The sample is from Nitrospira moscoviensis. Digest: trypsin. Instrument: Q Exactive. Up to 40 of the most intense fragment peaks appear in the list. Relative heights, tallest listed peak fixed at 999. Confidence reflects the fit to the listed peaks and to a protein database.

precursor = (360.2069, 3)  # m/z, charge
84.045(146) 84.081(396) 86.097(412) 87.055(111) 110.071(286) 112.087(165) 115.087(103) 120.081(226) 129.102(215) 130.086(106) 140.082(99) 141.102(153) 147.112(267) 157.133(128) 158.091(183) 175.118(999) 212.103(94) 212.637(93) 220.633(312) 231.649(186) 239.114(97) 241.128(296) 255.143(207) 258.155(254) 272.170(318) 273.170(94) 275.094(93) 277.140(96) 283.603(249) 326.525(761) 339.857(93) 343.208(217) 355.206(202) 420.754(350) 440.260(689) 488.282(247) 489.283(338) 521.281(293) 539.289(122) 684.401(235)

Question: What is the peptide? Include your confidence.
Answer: THRPVEALR
Conf.: 99%
Alternative assignments: none

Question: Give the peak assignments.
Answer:
* 84.045 = imm. E-H2O
* 86.097 = imm. L/I
* 110.071 = imm. H
* 112.087 = imm. R-NH3
* 158.091 = y1-NH3
* 175.118 = y1
* 239.114 = b2
* 326.525 = y8(3+)
* 420.754 = y7(2+)
* 488.282 = y4
* 489.283 = y8(2+)
* 684.401 = y6
Likely also present: TRPPSTPAPR [z=3] - b2 258.155, y2 272.170, y3 343.208, b3 355.206, y4 440.260, b5 539.289